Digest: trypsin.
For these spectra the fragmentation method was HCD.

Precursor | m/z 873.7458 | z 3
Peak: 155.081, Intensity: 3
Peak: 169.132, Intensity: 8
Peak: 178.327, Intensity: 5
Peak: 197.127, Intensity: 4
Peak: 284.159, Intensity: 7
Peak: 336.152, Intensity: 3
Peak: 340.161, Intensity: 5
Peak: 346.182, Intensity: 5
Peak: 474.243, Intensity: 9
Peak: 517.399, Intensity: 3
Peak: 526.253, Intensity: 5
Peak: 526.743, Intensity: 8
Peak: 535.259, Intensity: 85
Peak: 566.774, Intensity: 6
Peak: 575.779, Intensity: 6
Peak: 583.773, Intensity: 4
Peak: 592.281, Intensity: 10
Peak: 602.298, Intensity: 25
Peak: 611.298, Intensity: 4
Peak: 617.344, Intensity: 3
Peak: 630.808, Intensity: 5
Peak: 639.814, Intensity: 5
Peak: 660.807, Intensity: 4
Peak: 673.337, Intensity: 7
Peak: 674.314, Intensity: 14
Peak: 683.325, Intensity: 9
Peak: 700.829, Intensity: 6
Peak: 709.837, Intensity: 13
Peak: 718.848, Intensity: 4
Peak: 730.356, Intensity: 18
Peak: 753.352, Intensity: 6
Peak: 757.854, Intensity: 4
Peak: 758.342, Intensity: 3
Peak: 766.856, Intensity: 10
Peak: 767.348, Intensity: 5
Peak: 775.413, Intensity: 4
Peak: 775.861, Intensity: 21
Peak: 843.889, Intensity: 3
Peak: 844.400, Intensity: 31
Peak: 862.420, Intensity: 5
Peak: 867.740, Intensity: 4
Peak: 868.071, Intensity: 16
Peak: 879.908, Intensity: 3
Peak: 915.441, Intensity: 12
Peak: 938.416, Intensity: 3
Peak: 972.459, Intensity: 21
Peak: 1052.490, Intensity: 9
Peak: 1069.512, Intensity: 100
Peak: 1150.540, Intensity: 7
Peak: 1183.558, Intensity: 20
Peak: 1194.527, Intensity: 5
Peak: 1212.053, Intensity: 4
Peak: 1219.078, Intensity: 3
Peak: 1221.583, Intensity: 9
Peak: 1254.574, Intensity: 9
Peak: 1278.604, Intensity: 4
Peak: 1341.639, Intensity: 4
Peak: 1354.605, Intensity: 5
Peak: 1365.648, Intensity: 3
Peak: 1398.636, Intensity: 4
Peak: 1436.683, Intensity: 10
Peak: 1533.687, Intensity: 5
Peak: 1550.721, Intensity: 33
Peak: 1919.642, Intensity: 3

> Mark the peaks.
1069.51 [y13], 535.26 [y13^2], 1550.72 [b18], 844.40 [y10], 602.30 [y7], 972.46 [y12], 775.86 [b18^2], 1183.56 [y14], 730.36 [y9], 868.07 [p-NH3^3], 674.31 [b16-H2O^2], 709.84 [b17-H2O^2], 915.44 [y11], 592.28 [y14^2], 766.86 [b18-H2O^2], 1436.68 [b17], 683.33 [b16^2], 1221.58 [b14], 1052.49 [y13-NH3], 474.24 [y5], 1254.57 [y15], 526.74 [y13-NH3^2], 169.13 [a2], 673.34 [y8], 284.16 [b3], 1150.54 [b13], 575.78 [b13^2], 566.77 [b13-H2O^2], 630.81 [b15-H2O^2], 1533.69 [b18-NH3], 1194.53 [b29^2], 340.16 [internal ANPG], 346.18 [y3], 639.81 [b15^2], 767.35 [b18-NH3^2], 197.13 [b2], 775.41 [b8], 1278.60 [b15], 611.30 [b14^2], 1341.64 [y16], 718.85 [b17^2], 1212.05 [y29^2], 1398.64 [y17], 867.74 [p-H2O^3], 583.77 [y14-NH3^2], 1365.65 [b16], 879.91 [b21-NH3^2], 617.34 [b6], 155.08 [internal PG], 843.89 [b20-H2O^2]

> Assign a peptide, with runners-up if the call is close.
PVSPVHSASGSGSAGSANPGANGAGAGANGR (near certain)

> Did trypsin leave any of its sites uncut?
No missed cleavages.

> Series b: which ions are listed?
b2, b3, b6, b8, b13, b14, b15, b16, b17, b18 and b29.